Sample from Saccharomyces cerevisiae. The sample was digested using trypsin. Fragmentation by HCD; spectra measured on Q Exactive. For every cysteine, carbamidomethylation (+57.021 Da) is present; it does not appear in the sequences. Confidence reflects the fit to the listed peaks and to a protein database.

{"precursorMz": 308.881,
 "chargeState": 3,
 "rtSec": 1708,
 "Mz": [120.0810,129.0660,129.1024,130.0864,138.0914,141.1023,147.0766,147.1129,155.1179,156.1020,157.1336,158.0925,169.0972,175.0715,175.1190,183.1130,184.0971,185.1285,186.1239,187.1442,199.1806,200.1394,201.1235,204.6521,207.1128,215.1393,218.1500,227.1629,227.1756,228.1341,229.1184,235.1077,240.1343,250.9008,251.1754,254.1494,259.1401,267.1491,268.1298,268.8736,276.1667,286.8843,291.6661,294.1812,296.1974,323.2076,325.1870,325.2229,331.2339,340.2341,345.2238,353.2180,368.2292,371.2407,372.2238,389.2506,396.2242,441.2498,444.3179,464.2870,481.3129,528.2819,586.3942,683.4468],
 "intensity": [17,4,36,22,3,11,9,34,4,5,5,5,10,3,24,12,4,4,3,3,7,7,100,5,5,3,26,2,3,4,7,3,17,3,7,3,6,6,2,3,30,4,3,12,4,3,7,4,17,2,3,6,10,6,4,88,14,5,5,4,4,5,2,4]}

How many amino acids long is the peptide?
Residues: 9.

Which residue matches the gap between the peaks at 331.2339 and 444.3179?
A residue mass of 113.0841, that of leucine or isoleucine (L/I), matches the observed gap of 113.0840.

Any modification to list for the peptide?
None.

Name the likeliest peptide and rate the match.
  IKPAALLAK - 0.99

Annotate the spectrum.
y1-H2O = 129.1024, y1-NH3 = 130.0864, y1 = 147.1129, y2-H2O = 200.1394, y2-NH3 = 201.1235, y2 = 218.1500, internal PAA = 240.1343, y3 = 331.2339, internal PAAL = 353.2180, internal KPAA = 368.2292, y4 = 444.3179, b5-NH3 = 464.2870, b5 = 481.3129, y6 = 586.3942, y7 = 683.4468

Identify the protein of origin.
Dolichyl-diphosphooligosaccharide--protein glycosyltransferase subunit STT3 (STT3, P39007), residues 440 to 448.

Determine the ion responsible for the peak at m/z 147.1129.
The identity of the m/z 147.1129 peak is y1: the last residue (K), charge 1+.

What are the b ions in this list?
b5.

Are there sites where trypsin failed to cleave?
No site was missed.